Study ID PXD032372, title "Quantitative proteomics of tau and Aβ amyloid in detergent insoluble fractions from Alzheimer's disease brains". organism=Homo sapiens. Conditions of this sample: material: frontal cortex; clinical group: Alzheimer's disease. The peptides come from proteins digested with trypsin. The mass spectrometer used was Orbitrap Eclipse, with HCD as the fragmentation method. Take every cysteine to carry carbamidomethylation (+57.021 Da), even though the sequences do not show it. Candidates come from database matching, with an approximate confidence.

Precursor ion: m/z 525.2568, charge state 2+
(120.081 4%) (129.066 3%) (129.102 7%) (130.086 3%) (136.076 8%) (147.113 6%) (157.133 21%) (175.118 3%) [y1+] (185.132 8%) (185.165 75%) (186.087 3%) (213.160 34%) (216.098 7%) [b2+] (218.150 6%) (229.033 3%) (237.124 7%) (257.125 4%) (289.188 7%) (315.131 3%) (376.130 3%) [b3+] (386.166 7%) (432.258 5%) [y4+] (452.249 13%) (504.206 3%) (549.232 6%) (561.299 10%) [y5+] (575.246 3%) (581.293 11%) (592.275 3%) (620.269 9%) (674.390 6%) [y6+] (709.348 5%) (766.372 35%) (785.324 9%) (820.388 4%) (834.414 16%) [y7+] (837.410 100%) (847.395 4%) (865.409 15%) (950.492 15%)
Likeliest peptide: SQCIEGISR
Conf.: highly likely
Lower-ranked matches: none
Modifications: only the fixed ones
Mass error: +1.8 ppm
Explained intensity: 10%
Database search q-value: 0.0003
Protein: Phosphofurin acidic cluster sorting protein 2 (PACS2, Q86VP3)
Species: Homo sapiens
Measured neutral mass: 1048.499 Da
Order taken from the database: S1-Q2, G6-S8
Probably co-isolated: VLAGQEYAAK (2+, m/z 525.28): y1+ 147.113, b2+ 213.160, y2+ 218.150, y3+ 289.188, y4+ 452.249, y5+ 581.293, y6+ 709.348, y7+ 766.372, y8+ 837.410, y9+ 950.492